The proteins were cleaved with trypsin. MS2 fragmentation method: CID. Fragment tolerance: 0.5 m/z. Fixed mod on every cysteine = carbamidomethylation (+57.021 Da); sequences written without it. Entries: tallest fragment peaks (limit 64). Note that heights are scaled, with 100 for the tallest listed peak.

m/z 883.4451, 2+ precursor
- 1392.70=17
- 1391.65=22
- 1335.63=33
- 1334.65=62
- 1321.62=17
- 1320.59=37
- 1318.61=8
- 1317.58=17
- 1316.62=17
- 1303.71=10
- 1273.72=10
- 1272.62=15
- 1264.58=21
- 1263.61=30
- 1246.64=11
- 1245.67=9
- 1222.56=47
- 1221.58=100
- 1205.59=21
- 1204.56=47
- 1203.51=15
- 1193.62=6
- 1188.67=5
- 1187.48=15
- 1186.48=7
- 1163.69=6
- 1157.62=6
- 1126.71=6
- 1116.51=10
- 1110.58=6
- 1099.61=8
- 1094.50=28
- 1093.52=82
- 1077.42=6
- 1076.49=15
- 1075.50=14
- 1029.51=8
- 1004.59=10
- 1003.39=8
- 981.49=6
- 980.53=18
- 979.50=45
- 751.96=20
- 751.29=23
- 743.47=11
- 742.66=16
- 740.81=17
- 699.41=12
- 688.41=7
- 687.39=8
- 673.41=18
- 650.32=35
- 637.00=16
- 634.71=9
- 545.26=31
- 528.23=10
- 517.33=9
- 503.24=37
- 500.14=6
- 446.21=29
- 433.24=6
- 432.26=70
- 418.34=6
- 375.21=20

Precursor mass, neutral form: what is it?
1764.876 Da [(m/z − 1.00728) × 2].

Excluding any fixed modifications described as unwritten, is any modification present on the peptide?
Yes. The peptide carries the following: oxidation on M11.

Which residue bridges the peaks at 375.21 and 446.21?
The peaks are 71.00 apart, matching alanine (A) with residue mass 71.04.

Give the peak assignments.
- y4+, 432.26
- y5+, 503.24
- y6+, 650.32
- y9+, 979.50
- y10+, 1093.52
- y11+, 1221.58
- y12+, 1320.59
- y13+, 1391.65
- b3+, 375.21
- b4+, 446.21
- b5+, 545.26
- b6+, 673.41
- b9+, 1003.39
- b10+, 1116.51
- b11+, 1263.61
- b12+, 1334.65
- y10-H2O+, 1075.50
- y10-NH3+, 1076.49
- y11-NH3+, 1204.56
- y13-H2O++, 687.39
- b5-NH3+, 528.23
- b10-NH3+, 1099.61
- b11-H2O+, 1245.67
- b11-NH3+, 1246.64
- b12-H2O+, 1316.62
- b12-NH3+, 1317.58
- a4+, 418.34
- a5+, 517.33
- y4+ 13C, 433.24
- y9+ 13C, 980.53
- y10-NH3+ 13C, 1077.42
- y10+ 13C, 1094.50
- y11-NH3+ 13C, 1205.59
- y11+ 13C, 1222.56
- b11+ 13C, 1264.58
- b12-NH3+ 13C, 1318.61
- y12+ 13C, 1321.62
- b12+ 13C, 1335.63
- y13+ 13C, 1392.70

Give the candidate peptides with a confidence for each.
VFQAVQNTDLM(ox)APSTK
ID confidence: 99%

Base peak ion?
The annotation at m/z 1221.58 is y11+, which stands for the last 11 residues (QNTDLMAPSTK), charge 1+.

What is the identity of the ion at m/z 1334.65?
The ion b12+ gives the peak at m/z 1334.65; it corresponds to the first 12 residues (VFQAVQNTDLMA), charge 1+.

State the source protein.
Type 2 DNA topoisomerase 6 subunit B (top6B, Q6MJB6, Bdellovibrio bacteriovorus), residues 299 to 314.